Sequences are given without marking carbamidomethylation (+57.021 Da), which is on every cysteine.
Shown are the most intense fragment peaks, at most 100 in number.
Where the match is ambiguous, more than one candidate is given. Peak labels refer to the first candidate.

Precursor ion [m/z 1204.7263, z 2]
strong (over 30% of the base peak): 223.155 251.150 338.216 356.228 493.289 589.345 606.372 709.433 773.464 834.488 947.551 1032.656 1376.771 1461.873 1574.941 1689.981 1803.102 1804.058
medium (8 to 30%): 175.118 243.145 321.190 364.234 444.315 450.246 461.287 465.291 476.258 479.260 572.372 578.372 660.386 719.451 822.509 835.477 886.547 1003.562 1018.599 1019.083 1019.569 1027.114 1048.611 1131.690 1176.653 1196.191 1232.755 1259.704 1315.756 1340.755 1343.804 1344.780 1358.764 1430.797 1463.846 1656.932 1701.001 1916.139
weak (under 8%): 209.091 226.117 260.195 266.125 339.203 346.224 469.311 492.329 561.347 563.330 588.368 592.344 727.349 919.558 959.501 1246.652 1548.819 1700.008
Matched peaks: [(260.195, "y(2) +LK"), (444.315, "y(4) +AL"), (572.372, "y(5) +Q"), (709.433, "y(6) +H"), (822.509, "y(7) +L"), (1032.656, "y(9) +PL"), (1232.755, "y(11) +TV"), (1461.873, "y(13) +TQ"), (1574.941, "y(14) +L"), (1689.981, "y(15) +D"), (1803.102, "y(16) +L"), (1916.139, "y(17) +I"), (1027.114, "y(18) 2+ +H"), (243.145, "b(2) +NK"), (356.228, "b(3) +I"), (493.289, "b(4) +H"), (606.372, "b(5) +I"), (719.451, "b(6) +L"), (834.488, "b(7) +D"), (947.551, "b(8) +L"), (1048.611, "b(9) +T"), (1176.653, "b(10) +Q"), (1376.771, "b(12) +TV"), (1700.008, "b(15) +PLL"), (1018.599, "b(18) 2+ +HQA"), (1131.690, "b(20) 2+ +LL"), (1343.804, "y(12)-NH3"), (226.117, "b(2)-NH3"), (338.216, "b(3)-H2O"), (339.203, "b(3)-NH3"), (476.258, "b(4)-NH3"), (588.368, "b(5)-H2O"), (589.345, "b(5)-NH3"), (1259.704, "b(11)-H2O"), (1358.764, "b(12)-H2O"), (465.291, "a(4)"), (578.372, "a(5)"), (1196.191, "parent-NH3 2+"), (223.155, "internal-IH-CO"), (251.150, "internal-IH"), (266.125, "internal-HQ"), (364.234, "internal-IHI"), (450.246, "internal-LHQA"), (461.287, "internal-PLLH"), (479.260, "internal-HILD"), (492.329, "internal-KIHI"), (1701.001, "b(15) iso1")]
Proposed sequence: NKIHILDLTQTVPLLHQALLK
Chance of being right: 99%
Modified residues: none | Mass error: +2.7 ppm | Backbone bonds with an ion: 17 of 20 | Protein match: Small ribosomal subunit protein uS2 (rpsB, A0A1I7NFZ0) | Location: 38-58 | Order not shown by the fragments: N1-K2, T11-V12, P13-L14

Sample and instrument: The origin of the sample is Hyphomicrobium sp. MC8b. Experimental condition: strain: MC8b; material: cells; medium: mineral minimal medium; time: exponential phase; genome: PRJEB40967. Cleaved with trypsin. The instrument in this experiment was Q Exactive HF.